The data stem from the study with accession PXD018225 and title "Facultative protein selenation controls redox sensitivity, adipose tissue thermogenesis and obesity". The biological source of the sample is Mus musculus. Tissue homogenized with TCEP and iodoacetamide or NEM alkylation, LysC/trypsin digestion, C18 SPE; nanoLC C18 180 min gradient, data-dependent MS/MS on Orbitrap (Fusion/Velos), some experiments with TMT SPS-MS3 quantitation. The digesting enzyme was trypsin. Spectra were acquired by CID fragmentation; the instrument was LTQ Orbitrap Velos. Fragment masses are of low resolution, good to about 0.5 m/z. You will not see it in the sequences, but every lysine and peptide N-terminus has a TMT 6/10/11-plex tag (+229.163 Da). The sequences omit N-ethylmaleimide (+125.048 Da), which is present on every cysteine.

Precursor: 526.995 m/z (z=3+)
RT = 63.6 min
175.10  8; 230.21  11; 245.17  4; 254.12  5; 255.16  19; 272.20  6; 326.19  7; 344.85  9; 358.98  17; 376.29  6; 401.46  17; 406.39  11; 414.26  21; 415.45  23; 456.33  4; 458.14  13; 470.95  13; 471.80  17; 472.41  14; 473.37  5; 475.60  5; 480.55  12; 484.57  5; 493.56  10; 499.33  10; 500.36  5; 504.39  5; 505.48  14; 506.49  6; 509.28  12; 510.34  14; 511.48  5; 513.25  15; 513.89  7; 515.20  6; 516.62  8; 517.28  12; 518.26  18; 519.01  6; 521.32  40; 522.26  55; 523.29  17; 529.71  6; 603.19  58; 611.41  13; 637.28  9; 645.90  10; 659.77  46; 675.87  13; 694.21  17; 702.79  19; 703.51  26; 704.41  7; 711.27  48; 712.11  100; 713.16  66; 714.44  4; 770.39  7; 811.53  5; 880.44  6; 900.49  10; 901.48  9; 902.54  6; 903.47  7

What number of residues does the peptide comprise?
The peptide is 9 residues long.

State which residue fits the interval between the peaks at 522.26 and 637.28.
gap=115.02; residue=aspartate (D); residue mass=115.03

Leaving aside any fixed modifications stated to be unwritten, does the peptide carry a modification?
No, nothing to report.

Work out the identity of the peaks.
603.19: b6++
522.26: y4
659.77: b7++
521.32: parent-H2O+++
415.45: b3++
702.79: b8++
523.29: y4 iso1
471.80: b4++
358.98: b2++ or b1
637.28: y5
175.10: y1
811.53: b3-H2O
245.17: y2-NH3

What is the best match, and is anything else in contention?
EKLLDFLSR [firm]

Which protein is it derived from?
Collagen alpha-3(VI) chain (Col6a3, E9PWQ3), residues 2693 to 2701.